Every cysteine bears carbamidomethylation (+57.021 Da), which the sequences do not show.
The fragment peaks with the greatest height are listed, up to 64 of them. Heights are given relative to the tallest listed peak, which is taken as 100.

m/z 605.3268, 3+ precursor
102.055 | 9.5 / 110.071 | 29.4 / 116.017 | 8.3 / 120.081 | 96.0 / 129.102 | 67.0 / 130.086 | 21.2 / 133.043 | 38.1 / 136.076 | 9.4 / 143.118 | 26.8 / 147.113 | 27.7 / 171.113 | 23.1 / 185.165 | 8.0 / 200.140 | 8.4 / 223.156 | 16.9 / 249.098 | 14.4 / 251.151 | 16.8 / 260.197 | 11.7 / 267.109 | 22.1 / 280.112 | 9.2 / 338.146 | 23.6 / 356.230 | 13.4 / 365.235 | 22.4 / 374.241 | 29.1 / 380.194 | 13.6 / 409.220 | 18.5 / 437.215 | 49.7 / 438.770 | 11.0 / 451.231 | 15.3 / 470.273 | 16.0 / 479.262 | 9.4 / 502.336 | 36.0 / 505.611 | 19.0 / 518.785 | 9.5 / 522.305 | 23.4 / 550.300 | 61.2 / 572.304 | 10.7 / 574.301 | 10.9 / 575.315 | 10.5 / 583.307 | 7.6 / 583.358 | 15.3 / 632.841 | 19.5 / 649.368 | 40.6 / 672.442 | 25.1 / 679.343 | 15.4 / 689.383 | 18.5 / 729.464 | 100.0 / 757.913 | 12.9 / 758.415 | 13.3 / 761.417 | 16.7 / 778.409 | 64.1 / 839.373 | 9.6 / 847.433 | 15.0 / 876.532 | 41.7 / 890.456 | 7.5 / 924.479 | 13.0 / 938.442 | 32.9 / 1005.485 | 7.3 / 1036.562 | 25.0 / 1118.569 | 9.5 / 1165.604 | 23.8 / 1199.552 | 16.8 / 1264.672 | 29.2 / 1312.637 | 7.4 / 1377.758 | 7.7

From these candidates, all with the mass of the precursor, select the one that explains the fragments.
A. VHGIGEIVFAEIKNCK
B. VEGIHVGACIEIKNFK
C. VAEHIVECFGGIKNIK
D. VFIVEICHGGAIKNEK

Best fit: C

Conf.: very high
Peak annotations:
y7: 729.464
immonium F: 120.081
y1-H2O: 129.102
b7: 778.409
b5: 550.300
b4: 437.215
y8: 876.532
b6: 649.368
immonium C(cam): 133.043
y4: 502.336
b8: 938.442
immonium H: 110.071
y11: 1264.672
y3: 374.241
y1: 147.113
a2: 143.118
y6: 672.442
y9: 1036.562
y10: 1165.604
internal AEH: 338.146
a5: 522.305
b2: 171.113
y7²⁺: 365.235
internal EH: 267.109
y1-NH3: 130.086
y11²⁺: 632.841
y13³⁺: 505.611
y12²⁺: 689.383
a4: 409.220
internal HI-CO: 223.156
internal HI: 251.151
b11: 1199.552
internal AEHI: 451.231
internal EH-H2O: 249.098
internal EHI: 380.194
y3-H2O: 356.230
y13²⁺+i: 758.415
y13²⁺: 757.913
y2: 260.197
y8²⁺: 438.770
y10-H2O²⁺: 574.301
y15³⁺: 572.304
y9²⁺: 518.785
immonium E: 102.055
internal EHIV: 479.262
y12: 1377.758
y10²⁺: 583.307
b12: 1312.637